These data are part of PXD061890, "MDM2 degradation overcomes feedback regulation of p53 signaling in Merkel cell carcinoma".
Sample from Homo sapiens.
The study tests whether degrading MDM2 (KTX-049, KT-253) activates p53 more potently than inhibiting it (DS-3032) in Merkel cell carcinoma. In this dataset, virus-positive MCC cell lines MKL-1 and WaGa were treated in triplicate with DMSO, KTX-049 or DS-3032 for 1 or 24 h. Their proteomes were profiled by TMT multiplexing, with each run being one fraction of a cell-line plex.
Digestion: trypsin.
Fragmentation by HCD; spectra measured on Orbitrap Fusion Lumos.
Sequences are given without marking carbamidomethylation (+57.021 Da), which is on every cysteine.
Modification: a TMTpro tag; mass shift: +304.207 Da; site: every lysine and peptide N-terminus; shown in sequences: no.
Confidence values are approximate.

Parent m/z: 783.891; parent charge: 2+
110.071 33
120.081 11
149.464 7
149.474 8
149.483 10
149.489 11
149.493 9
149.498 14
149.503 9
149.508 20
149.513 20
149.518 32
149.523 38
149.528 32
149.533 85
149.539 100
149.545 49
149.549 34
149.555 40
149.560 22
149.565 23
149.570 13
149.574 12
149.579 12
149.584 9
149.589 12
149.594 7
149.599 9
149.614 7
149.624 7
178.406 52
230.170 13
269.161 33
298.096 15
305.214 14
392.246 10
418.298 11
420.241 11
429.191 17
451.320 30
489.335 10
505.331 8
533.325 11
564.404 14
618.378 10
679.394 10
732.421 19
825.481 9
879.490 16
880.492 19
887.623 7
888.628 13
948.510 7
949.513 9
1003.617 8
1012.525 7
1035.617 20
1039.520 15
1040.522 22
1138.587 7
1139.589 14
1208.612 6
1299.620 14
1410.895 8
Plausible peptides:
1. LAENFCVCHL - 95%
Mods: only the fixed ones | Explained intensity: 16% | Backbone bonds with an ion: 8 of 9 | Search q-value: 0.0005 | Neutral mass: 1565.767 Da | Order taken from the database: H9-L10
Marked peaks:
mz,ion
269.16,y2
110.07,imm. H
732.42,b4
429.19,y3
879.49,b5
1039.52,b6
305.21,intact tag
418.30,b1
120.08,imm. F
489.34,b2
618.38,b3
1138.59,b7